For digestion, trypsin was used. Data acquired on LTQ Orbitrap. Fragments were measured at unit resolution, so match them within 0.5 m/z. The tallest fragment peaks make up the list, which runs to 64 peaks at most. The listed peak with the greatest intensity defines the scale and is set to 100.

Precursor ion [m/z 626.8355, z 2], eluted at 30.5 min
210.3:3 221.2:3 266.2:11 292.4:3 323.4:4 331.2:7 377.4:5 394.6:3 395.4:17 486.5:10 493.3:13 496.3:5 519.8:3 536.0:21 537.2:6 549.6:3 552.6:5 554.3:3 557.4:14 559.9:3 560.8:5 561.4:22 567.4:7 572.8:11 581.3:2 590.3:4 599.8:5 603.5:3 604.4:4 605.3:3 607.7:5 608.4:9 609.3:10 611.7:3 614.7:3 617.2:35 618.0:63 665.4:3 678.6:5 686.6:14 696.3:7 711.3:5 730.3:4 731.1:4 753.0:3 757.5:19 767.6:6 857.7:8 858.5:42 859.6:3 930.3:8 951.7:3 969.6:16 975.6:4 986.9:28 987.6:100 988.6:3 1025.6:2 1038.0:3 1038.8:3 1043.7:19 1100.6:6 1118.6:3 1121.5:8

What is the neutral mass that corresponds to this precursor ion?
Result 1251.656 Da; calc: (m/z − 1.00728) × 2.

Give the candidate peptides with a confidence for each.
MK[+6.0201]ETAEAYLGK[+6.0201]
Reliability: near certain, 99%
Not ruled out: nothing close

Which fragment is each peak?
210.3 is y2, 323.4 is y3, 486.5 is y4, 557.4 is y5, 686.6 is y6, 757.5 is y7, 858.5 is y8, 987.6 is y9, 561.4 is y10++, 266.2 is b2, 395.4 is b3, 496.3 is b4, 567.4 is b5, 696.3 is b6, 767.6 is b7, 930.3 is b8, 1043.7 is b9, 1100.6 is b10, 969.6 is y9-H2O, 377.4 is b3-H2O, 1025.6 is b9-H2O, 618.0 is p-H2O++, 859.6 is y8 isotope, 988.6 is y9 isotope

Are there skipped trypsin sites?
None present.

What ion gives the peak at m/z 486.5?
m/z 486.5: y4, the last 4 residues (YLGK), charge 1+.